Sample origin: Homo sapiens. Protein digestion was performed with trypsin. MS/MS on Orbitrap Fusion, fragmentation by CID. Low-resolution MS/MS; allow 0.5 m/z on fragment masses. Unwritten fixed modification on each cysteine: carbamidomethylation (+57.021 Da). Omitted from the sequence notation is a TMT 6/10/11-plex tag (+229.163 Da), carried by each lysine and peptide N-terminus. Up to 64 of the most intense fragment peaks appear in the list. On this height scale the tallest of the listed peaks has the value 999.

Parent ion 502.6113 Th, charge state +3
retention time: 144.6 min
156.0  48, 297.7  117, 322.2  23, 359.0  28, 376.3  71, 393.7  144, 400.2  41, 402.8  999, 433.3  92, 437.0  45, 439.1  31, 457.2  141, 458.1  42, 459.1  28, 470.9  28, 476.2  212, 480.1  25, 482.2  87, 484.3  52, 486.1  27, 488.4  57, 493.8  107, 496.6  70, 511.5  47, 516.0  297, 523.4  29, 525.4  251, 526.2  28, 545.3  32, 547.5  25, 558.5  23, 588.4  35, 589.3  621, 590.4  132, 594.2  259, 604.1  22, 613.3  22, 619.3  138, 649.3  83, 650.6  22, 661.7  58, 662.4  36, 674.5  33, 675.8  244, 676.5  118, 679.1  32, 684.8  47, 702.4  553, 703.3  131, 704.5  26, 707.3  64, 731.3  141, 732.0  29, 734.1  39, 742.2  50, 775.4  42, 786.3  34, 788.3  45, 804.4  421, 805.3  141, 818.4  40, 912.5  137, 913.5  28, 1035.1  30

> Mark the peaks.
156.0 [y1], 457.2 [y4], 594.2 [y5], 297.7 [y5²⁺], 707.3 [y6], 804.4 [y7], 402.8 [y7²⁺], 516.0 [y9²⁺], 476.2 [b2], 589.3 [b3], 702.4 [b4], 400.2 [b5²⁺], 912.5 [b6], 525.4 [b7²⁺], 619.3 [b9²⁺], 675.8 [b10²⁺], 439.1 [y4-H2O], 590.4 [b3 M+1], 703.3 [b4 M+1], 805.3 [y7 M+1], 913.5 [b6 M+1]

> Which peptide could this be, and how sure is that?
1. MDLLPLHMGLH	confident

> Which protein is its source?
Protein-glutamine gamma-glutamyltransferase 2 (TGM2, P21980), residues 652 to 662.